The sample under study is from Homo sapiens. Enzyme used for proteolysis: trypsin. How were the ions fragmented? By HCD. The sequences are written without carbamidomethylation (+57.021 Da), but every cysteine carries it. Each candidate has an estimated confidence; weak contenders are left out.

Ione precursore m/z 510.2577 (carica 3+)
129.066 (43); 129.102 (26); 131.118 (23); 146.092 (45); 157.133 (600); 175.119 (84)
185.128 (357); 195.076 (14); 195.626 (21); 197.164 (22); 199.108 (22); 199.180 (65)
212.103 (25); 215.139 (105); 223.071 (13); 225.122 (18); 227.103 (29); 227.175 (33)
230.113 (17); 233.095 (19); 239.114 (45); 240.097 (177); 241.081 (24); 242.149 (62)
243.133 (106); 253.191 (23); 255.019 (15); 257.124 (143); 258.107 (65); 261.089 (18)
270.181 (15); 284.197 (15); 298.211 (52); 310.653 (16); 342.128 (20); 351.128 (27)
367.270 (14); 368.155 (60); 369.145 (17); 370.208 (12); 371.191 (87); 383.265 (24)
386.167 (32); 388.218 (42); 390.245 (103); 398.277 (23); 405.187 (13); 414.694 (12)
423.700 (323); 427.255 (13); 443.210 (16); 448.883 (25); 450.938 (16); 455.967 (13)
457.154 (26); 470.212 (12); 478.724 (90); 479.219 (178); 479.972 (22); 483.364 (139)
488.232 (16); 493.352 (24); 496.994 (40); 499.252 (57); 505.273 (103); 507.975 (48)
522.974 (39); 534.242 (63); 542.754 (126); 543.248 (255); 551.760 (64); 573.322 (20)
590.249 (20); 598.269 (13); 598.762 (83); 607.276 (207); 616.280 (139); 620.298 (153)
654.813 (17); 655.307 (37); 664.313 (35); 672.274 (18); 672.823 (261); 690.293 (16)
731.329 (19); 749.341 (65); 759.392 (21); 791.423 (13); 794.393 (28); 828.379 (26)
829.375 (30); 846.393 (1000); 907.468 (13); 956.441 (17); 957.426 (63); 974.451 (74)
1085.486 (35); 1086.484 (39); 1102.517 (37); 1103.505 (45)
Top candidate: ALLQ(deam)QQPEDDSKR
ID confidence: 99%
Formula: C63H105N19O25; Monoisotopic mass: 1527.7529 Da; Error: -1.1 ppm; Matched intensity: 77%; Protein: Signal recognition particle subunit SRP68 (SRP68, Q9UHB9); Taxon: Homo sapiens
Assignments: 157.133 = a2 | 175.119 = y1 | 185.128 = b2 | 195.626 = y3^2+ | 199.108 = int. PE-CO | 199.180 = int. LL-CO | 215.139 = int. LQ(deam)-CO | 227.103 = int. PE | 227.175 = int. LL | 230.113 = int. Q(deam)Q-CO | 243.133 = int. LQ(deam) | 257.124 = int. QQ | 258.107 = int. Q(deam)Q | 298.211 = b3 | 310.653 = y5^2+ | 342.128 = int. PED | 371.191 = int. LQ(deam)Q | 386.167 = int. Q(deam)QQ | 390.245 = y3 | 414.694 = y7-H2O^2+ | 423.700 = y7^2+ | 427.255 = b4 | 448.883 = y11^3+ | 457.154 = int. PEDD | 478.724 = y8-H2O^2+ | 479.219 = y8-NH3^2+ | 499.252 = int. LQ(deam)QQ | 505.273 = y4 | 542.754 = y9-H2O^2+ | 543.248 = y9-NH3^2+ | 551.760 = y9^2+ | 607.276 = y10-H2O^2+ | 616.280 = y10^2+ | 620.298 = y5 | 664.313 = y11-NH3^2+ | 672.823 = y11^2+ | 731.329 = y6-H2O | 749.341 = y6 | 828.379 = y7-H2O | 829.375 = y7-NH3 | 846.393 = y7 | 956.441 = y8-H2O | 957.426 = y8-NH3 | 974.451 = y8 | 1085.486 = y9-NH3 | 1086.484 = y9-NH3 isotope | 1102.517 = y9